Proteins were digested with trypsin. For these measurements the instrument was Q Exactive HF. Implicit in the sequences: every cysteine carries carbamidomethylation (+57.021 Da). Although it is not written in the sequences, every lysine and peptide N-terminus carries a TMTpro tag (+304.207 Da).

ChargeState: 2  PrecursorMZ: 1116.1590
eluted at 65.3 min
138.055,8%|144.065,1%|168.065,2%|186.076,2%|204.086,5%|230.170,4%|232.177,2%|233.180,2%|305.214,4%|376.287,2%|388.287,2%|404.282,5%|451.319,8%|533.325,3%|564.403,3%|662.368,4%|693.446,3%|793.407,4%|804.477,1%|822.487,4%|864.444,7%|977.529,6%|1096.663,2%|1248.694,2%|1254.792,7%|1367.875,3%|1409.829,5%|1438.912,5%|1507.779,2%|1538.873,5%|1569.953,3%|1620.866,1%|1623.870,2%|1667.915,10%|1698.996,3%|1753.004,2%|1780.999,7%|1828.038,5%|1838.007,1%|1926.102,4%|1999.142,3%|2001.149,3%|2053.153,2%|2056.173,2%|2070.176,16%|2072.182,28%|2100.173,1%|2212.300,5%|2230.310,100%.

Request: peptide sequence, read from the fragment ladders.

The neutral mass of the precursor (m/z 1116.1590, 2+) is 2230.303 Da.

y ions in order from the C-terminus, measured from water plus a proton (19.018):
y1 451.319: +432.301 = K(+304.21)
y2 564.403: +113.084 = L/I
y3 693.446: +129.043 = E
y4 822.487: +129.041 = E
y5 1254.792: +432.305 = K(+304.21)
y6 1367.875: +113.083 = L/I
y7 1438.912: +71.037 = A
y8 1569.953: +131.041 = M
y9 1698.996: +129.043 = E
y10 1828.038: +129.042 = E
The whole peptide (MH+) lies 403.27 above the last y ion, matching V with the terminal +304.21

b ladder (N-terminus first), start = proton (1.007):
b1 404.282: +403.275 = V with the terminal +304.21
b2 533.325: +129.043 = E
b3 662.368: +129.043 = E
b4 793.407: +131.039 = M
b5 864.444: +71.037 = A
b6 977.529: +113.085 = L/I
b7 1409.829: +432.300 = K(+304.21)
b8 1538.873: +129.044 = E
b9 1667.915: +129.042 = E
b10 1780.999: +113.084 = L/I
From the last b ion up to MH+ less water: 432.30 = K(+304.21)

Peptide matched to the spectrum: VEEMAIKEEIK, computed mass 2230.306 Da. The ladders do not distinguish L from I.

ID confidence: near certain
Marked peaks:
intact tag	305.214
a1	376.287
b1	404.282
y1	451.319
b2	533.325
y2	564.403
b3	662.368
y3	693.446
b4	793.407
y4-H2O	804.477
y4	822.487
b5	864.444
b6	977.529
y5	1254.792
y6	1367.875
b7	1409.829
y7	1438.912
b8	1538.873
y8	1569.953
b9	1667.915
y9	1698.996
a10	1753.004
b10	1780.999
y10	1828.038